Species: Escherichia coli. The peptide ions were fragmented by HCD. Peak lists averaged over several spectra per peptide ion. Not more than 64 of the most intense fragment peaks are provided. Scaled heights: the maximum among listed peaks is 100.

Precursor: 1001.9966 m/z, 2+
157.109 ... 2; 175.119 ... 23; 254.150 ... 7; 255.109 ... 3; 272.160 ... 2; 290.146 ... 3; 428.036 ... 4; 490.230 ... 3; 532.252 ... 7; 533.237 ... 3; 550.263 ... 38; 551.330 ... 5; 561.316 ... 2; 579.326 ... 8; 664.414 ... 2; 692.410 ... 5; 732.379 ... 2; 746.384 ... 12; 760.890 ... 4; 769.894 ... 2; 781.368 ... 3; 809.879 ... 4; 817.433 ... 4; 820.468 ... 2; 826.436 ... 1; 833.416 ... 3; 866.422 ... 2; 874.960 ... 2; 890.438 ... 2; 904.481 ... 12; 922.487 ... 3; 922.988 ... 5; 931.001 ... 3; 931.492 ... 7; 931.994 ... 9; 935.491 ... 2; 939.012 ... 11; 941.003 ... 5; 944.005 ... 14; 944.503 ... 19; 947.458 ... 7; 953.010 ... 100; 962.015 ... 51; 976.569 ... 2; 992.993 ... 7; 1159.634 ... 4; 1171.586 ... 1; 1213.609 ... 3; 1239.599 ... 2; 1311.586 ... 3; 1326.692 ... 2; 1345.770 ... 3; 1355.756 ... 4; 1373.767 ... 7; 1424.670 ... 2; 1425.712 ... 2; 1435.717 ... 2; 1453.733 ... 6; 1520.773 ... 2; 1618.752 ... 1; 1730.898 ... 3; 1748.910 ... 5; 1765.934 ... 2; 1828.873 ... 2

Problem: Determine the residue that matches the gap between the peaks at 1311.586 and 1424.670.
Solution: gap=113.084; residue=leucine or isoleucine (L/I); residue mass=113.084

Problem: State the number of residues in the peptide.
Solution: Length: 18 residues.

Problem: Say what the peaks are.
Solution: y1-H2O at 157.109; y1 at 175.119; b3-H2O at 254.150; b3 at 272.160; y2 at 290.146; y4-H2O at 532.252; y4-NH3 at 533.237; y4 at 550.263; a6 at 551.330; b6-H2O at 561.316; b6 at 579.326; a7 at 664.414; b7 at 692.410; y13-H3PO4^2 at 732.379; y6 at 746.384; y14-H3PO4^2 at 760.890; y13^2 at 781.368; y14^2 at 809.879; y15-H3PO4^2 at 817.433; b8 at 820.468; y15^2 at 866.422; prec-H3PO4^2 at 953.010; b9 at 976.569; prec-H2O^2 at 992.993; b12-H3PO4 at 1159.634; y11-H3PO4 at 1213.609; b12-H2O at 1239.599; y11 at 1311.586; y12-H3PO4 at 1326.692; b14-H3PO4 at 1355.756; y12 at 1424.670; b14-H2O at 1435.717; b14 at 1453.733; y14-H3PO4 at 1520.773; y14 at 1618.752; b17-H3PO4 at 1730.898; b17 at 1828.873

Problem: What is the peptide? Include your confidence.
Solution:
  ATVLGHIQRGGS(ph)PVPYDR, 0.99

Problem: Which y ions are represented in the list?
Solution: y1, y2, y4, y6, y11, y12, y13, y14 and y15.

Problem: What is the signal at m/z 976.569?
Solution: For m/z 976.569, the assignment is b9: the first 9 residues (ATVLGHIQR), charge 1+.

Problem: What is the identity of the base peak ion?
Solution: Ion prec-H3PO4^2 is the peak at m/z 953.010: the whole peptide after loss of phosphoric acid.

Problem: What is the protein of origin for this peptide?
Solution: ATP-dependent 6-phosphofructokinase isozyme 1 (pfkA, P0A796), residues 245 to 262.